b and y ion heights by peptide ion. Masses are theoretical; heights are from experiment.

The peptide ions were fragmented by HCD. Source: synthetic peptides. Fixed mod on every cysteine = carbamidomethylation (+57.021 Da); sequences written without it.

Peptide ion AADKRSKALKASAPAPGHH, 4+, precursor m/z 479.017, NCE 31
143.081 5 b2+
156.077 43 y1+
224.109 33 y4++
258.108 2 b3+
293.136 7 y2+
308.154 28 y6++
343.672 2 y7++
350.157 8 y3+
357.221 2 b10+++
379.219 3 b7++
380.900 3 b11+++
409.910 5 b12+++
414.738 1 b8++
433.589 19 b13+++
447.210 100 y4+
465.940 22 b14+++
471.280 6 b9++
489.619 21 b15+++
518.247 14 y5+
535.327 8 b10++
552.653 3 y16+++
570.846 13 b11++
586.664 4 b18+++
590.996 4 y17+++
614.362 11 b12++
614.675 2 y18+++
615.300 24 y6+
649.881 48 b13++
698.407 3 b14++
733.926 18 b15++
757.432 1 b7+
773.369 2 y8+
810.963 7 b17++
828.469 1 b8+
941.553 2 b9+

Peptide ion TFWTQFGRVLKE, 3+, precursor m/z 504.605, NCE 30
148.060 7 y1+
249.123 27 b2+
276.155 19 y2+
389.239 2 y3+
424.753 4 y7++
435.203 2 b3+
488.308 2 y4+
488.782 13 y8++
539.306 48 y9++
632.346 100 y10++
701.430 22 y6+
705.880 6 y11++
848.499 22 y7+
976.557 18 y8+
1077.605 12 y9+

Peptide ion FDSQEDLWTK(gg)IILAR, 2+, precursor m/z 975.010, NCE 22
175.119 34 y1+
246.156 27 y2+
359.240 61 y3+
472.324 36 y4+
478.193 11 b4+
585.408 21 y5+
607.236 11 b5+
722.263 19 b6+
800.446 12 y12++
827.546 27 y6+
835.347 44 b7+
843.962 100 y13++
928.594 74 y7+
1021.426 36 b8+
1114.673 60 y8+
1227.757 29 y9+
1342.784 23 y10+
1364.612 12 b10+
1477.696 18 b11+
1590.780 28 b12+
1703.864 19 b13+

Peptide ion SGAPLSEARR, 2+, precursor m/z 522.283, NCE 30
145.061 14 b2+
175.119 24 y1+
216.098 11 b3+
309.670 1 y5++
313.151 6 b4+
402.257 12 y3+
414.738 100 y7++
426.235 4 b5+
450.257 14 y8++
478.767 6 y9++
531.300 4 y4+
618.332 10 y5+
642.309 1 b7+
731.416 5 y6+
828.469 13 y7+
869.448 16 b9+

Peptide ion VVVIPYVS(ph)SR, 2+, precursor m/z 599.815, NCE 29
175.119 2 y1+
199.144 84 b2+
262.151 8 y2+
298.213 100 b3+
394.671 30 y6++
411.297 6 b4+
429.149 2 y3+
451.213 4 y7++
788.334 88 y6+
901.418 12 y7+
1000.486 17 y8+

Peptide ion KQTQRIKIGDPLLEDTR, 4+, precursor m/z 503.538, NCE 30
175.119 5 y1+
276.167 68 y2+
317.164 12 y5++
390.231 15 b10+++
391.194 23 y3+
422.232 6 y7++
422.582 32 b11+++
442.277 2 b7++
460.277 26 b12+++
497.972 6 b13+++
498.819 2 b8++
520.236 75 y4+
527.330 8 b9++
579.328 1 b15+++
584.844 31 b10++
628.350 2 y16+++
633.320 100 y5+
689.912 71 b12++
755.452 3 b6+
843.457 8 y7+